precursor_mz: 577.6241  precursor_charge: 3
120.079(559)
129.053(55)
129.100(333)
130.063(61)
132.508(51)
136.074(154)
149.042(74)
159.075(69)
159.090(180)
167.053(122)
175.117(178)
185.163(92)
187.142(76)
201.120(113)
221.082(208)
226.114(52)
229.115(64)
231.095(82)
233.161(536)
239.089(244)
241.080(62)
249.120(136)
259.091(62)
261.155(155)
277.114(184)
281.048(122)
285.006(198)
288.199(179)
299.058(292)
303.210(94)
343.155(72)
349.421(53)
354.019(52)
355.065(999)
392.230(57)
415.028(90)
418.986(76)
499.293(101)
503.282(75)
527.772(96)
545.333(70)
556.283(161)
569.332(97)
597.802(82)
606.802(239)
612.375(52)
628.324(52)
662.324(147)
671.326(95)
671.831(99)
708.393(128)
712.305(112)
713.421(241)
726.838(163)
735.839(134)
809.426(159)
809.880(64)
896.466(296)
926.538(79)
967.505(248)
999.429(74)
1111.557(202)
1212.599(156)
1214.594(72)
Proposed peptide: IFEETGSASTYKEIR
Confidence in the match: 99%
Modified residues: none | Molecular formula: C76H119N19O27 | Calculated mass: 1729.8523 Da | Mass error: -1.0 ppm | Bond coverage: 11 of 14 | Order taken from the database: I1-F2, S9-T10, K12-E13
Ions assigned: y1 at 175.117, y2 at 288.199, y4 at 545.333, y5 at 708.393, y7 at 896.466, y8 at 967.505, y9(2+) at 527.772, y10 at 1111.557, y10(2+) at 556.283, y11 at 1212.599, y11(2+) at 606.802, y12(2+) at 671.326, y13(2+) at 735.839, b2 at 261.155, y11-18(2+) at 597.802, y12-18(2+) at 662.324, y13-18(2+) at 726.838, a2 at 233.161, imm F at 120.079, imm Y at 136.074, y12(2+) M+1 at 671.831
Likely also present: VENVTLGPAVR, charge 2, m/z 577.83; its peaks: b2 at 229.115, b3 at 343.155, y5 at 499.293, y6 at 612.375, y7 at 713.421

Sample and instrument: The sample derives from Arabidopsis thaliana. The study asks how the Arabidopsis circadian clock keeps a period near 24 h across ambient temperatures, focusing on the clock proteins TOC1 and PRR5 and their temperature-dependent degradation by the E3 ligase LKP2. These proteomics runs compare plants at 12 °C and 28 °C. Cleaved with trypsin. Setup: Orbitrap Exploris 480, HCD.